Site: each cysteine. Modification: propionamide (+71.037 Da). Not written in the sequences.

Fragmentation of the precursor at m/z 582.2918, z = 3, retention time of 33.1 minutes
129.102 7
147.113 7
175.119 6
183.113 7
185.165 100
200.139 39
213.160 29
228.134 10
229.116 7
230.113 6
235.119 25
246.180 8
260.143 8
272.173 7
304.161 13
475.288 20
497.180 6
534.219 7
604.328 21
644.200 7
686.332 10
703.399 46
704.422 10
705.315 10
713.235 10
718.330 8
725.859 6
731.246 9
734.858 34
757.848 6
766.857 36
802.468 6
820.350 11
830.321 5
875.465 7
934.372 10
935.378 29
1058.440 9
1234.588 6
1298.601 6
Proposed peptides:
- LVPHM[+15.9949]DM[+15.9949]SVVETQVK, very high
Theoretical neutral mass: 1743.8535 Da | Explained intensity: 73% | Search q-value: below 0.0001 | Protein's organism: Bos taurus | Measured neutral mass: 1743.854 Da
Ion assignments:
147.11 → y1
246.18 → y2
475.29 → y4
604.33 → y5
703.40 → y6
802.47 → y7
1298.60 → y11
718.33 → y12^2
766.86 → y13^2
213.16 → b2
129.10 → y1-18
686.33 → y12-64^2
734.86 → y13-64^2
757.85 → y13-18^2
185.17 → a2
200.14 → internal QV-28
228.13 → internal QV
229.12 → internal VE
230.11 → internal TQ
235.12 → internal PH
497.18 → internal PHM[+15.9949]D
731.25 → internal PHM[+15.9949]DM[+15.9949]S

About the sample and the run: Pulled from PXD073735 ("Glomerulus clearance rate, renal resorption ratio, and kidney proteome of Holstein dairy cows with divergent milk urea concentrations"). Species of origin: Bos taurus. Experimental condition: strain: German Holstein; material: kidney cortex and medulla; medium: total mixed ration, 15% crude protein. The sample was digested using trypsin. The instrument was Q Exactive HF.